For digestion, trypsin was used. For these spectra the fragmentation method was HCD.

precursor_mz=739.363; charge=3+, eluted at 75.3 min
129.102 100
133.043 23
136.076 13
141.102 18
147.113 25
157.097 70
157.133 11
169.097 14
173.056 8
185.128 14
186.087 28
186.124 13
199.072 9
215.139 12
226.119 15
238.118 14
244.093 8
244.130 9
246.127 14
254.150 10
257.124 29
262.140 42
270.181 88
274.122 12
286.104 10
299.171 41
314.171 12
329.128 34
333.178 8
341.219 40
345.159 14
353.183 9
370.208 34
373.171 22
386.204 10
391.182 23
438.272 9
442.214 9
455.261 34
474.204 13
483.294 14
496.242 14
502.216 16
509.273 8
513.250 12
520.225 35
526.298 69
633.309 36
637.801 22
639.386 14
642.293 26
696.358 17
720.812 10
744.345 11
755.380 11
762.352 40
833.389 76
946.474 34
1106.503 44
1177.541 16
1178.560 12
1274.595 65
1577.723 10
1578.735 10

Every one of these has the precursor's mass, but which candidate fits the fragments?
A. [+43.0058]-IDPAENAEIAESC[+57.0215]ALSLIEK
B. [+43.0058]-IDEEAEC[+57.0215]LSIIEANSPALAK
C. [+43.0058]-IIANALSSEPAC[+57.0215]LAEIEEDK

C

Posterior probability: 99%
Fragment annotation: 129.102 a1, 270.181 b2, 833.389 y7, 157.097 b1, 526.298 b5, 1274.595 y11, 1106.503 y9, 262.140 y2, 299.171 internal IAN, 762.352 y6, 341.219 b3, 633.309 y5, 520.225 y4, 329.128 internal PAC[+57.0215], 370.208 internal IANA, 455.261 b4, 946.474 y8, 257.124 internal ANA, 186.087 internal AN, 642.293 internal PAC[+57.0215]LAE, 147.113 y1, 391.182 y3, 133.043 immonium C(cam), 637.801 y11++, 373.171 y3-H2O, 141.102 internal PA-CO, 1177.541 y10, 502.216 y4-H2O, 169.097 internal PA, 345.159 internal AC[+57.0215]L, 639.386 b6, 246.127 internal C[+57.0215]L-CO, 185.128 internal IA, 474.204 internal C[+57.0215]LAE, 513.250 internal PAC[+57.0215]LA, 274.122 internal C[+57.0215]L, 314.171 internal LAE, 744.345 y6-H2O, 157.133 internal IA-CO, 386.204 internal NALS, 244.130 y2-H2O, 442.214 internal PAC[+57.0215]L, 509.273 b5-NH3